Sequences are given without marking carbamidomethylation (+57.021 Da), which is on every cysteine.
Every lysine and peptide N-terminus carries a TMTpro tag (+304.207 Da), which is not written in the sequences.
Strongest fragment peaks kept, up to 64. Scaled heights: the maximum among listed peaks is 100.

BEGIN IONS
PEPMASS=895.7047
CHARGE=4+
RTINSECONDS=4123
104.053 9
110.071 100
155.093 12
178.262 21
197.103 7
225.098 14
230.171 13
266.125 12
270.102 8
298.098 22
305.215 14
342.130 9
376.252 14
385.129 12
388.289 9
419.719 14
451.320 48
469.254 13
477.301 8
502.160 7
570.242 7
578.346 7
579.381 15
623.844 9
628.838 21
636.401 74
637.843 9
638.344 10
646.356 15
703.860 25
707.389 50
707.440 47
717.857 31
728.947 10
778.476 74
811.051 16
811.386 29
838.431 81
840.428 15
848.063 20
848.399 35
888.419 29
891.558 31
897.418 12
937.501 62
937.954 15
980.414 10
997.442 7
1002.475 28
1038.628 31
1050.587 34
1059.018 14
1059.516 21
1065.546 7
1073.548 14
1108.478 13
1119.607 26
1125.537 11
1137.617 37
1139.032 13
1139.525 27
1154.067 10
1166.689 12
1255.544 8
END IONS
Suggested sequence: ATTEMVLSHCPEDVELCHQFIAAGQK (confident)
PTMs: only the fixed ones
Molecular formula: C142[13C]14H249N37[15N]4O48S3
Calculated monoisotopic mass: 3578.7817 Da
Explained intensity: 81%
Bonds covered: 23 of 25
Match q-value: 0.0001
Source protein: Asparaginyl-tRNA synthetase (Nars2, Q8BGV0)
Interpreted peaks: y1 451.320 | y2 579.381 | y3 636.401 | y4 707.440 | y5 778.476 | y6 891.558 | y7 1038.628 | y8 1166.689 | y16++ 1073.548 | b1 376.252 | b2 477.301 | b3 578.346 | b4 707.389 | b5 838.431 | b6 937.501 | b7 1050.587 | b8 1137.617 | b9++ 637.843 | b10++ 717.857 | b13++ 888.419 | b14++ 937.954 | b15++ 1002.475 | b16++ 1059.018 | b17++ 1139.032 | b19+++ 848.063 | b8-H2O 1119.607 | b9-H2O++ 628.838 | int SH-CO 197.103 | int SH 225.098 | int HQ 266.125 | int HC-CO 270.102 | int HC 298.098 | int PED 342.130 | int SHC 385.129 | int CPED 502.160 | int PEDVE 570.242 | imm. M 104.053 | imm. H 110.071 | tag ion 305.215 | b9++ iso1 638.344 | b19+++ iso1 848.399 | b16++ iso1 1059.516 | b17++ iso1 1139.525

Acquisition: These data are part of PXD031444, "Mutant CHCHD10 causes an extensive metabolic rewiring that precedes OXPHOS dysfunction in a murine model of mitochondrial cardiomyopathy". Material from Mus musculus was analysed. Experimental condition: material: heart. Peptides were generated by digestion with trypsin. The fragmentation method was HCD, and the measurements were made on Orbitrap Fusion Lumos.